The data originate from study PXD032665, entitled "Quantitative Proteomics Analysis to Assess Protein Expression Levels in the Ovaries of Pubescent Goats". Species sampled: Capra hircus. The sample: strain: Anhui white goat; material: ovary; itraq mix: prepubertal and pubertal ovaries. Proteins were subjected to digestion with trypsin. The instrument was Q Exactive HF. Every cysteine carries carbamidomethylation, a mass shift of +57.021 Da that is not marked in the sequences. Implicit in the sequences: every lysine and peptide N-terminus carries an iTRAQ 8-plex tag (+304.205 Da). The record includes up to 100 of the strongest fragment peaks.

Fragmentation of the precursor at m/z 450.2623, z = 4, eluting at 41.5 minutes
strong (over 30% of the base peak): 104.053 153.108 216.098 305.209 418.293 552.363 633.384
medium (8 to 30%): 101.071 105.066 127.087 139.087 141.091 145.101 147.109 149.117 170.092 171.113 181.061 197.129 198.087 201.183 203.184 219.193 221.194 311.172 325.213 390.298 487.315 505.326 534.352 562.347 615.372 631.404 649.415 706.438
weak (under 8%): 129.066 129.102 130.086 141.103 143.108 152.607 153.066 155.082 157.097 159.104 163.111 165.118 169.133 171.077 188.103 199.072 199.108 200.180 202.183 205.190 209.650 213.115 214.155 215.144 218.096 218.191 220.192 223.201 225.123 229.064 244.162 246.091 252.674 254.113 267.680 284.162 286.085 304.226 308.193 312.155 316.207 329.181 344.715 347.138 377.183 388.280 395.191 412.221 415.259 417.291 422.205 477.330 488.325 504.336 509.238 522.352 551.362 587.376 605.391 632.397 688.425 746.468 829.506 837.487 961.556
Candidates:
  ISQLTNMGPTK (prob. 0.99)
Modifications: only the fixed ones
Intensity explained: 40%
Bonds covered: 8 of 10
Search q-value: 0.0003
Protein: Fibrinogen beta chain (FGB, A0A452ENA3)
Residues: 332-342
Order taken from the database: T5-N6, T10-K11
Interpreted peaks: 418.293 (b1), 104.053 (imm. M), 305.209 (tag ion), 552.363 (y2), 633.384 (b3), 487.315 (b2-H2O), 101.071 (imm. Q), 649.415 (y3), 706.438 (y4), 505.326 (b2), 325.213 (y3^2), 615.372 (b3-H2O), 390.298 (a1), 534.352 (y2-H2O), 631.404 (y3-H2O), 311.172 (int SQL-H2O), 746.468 (b4), 329.181 (int SQL), 688.425 (y4-H2O), 829.506 (b5-H2O), 344.715 (y4-H2O^2), 605.391 (a3), 961.556 (b6), 267.680 (y2-H2O^2), 477.330 (a2), 347.138 (int TNM), 316.207 (y3-H2O^2)